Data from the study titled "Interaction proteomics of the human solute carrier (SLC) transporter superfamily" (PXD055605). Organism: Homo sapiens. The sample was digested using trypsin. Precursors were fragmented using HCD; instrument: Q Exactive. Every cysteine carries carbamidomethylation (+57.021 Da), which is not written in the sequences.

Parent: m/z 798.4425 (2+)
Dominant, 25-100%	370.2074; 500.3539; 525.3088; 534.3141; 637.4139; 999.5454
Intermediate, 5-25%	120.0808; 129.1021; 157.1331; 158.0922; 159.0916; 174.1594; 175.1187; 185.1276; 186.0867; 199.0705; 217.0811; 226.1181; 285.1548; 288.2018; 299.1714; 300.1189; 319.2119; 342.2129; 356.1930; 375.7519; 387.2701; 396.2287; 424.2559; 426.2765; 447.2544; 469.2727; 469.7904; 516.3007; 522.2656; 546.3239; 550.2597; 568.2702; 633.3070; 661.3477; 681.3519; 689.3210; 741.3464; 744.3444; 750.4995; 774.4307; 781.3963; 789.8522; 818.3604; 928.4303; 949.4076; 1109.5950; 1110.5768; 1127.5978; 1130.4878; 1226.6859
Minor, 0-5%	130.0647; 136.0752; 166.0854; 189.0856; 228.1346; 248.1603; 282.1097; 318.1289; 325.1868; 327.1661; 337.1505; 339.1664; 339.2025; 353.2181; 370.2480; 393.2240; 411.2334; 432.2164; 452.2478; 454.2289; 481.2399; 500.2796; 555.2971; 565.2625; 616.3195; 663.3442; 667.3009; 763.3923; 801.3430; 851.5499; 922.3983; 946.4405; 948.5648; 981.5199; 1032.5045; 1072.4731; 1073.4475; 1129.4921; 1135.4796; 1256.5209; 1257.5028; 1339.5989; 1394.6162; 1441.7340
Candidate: ALNAVQPQLDVQATK [0.99]
Molecular formula: C69H118N20O23
Error: +1.6 ppm
Backbone bonds with an ion: 10 of 14
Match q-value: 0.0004
Observed mass: 1594.870 Da
Order taken from the database: A1-L2, P7-Q8, Q12-A13, T14-K15
Peak assignments: 248.1603 [y2], 447.2544 [y4], 546.3239 [y5], 661.3477 [y6], 774.4307 [y7], 999.5454 [y9], 500.2796 [y9 2+], 1127.5978 [y10], 1226.6859 [y11], 185.1276 [b2], 299.1714 [b3], 370.2074 [b4], 469.2727 [b5], 129.1021 [y1-H2O], 981.5199 [y9-H2O], 1109.5950 [y10-H2O], 1110.5768 [y10-NH3], 555.2971 [y10-H2O 2+], 452.2478 [b5-NH3], 157.1331 [a2], 342.2129 [a4], 285.1548 [internal NAV], 325.1868 [internal VQP], 339.2025 [internal PQL], 454.2289 [internal PQLD], 681.3519 [internal PQLDVQ]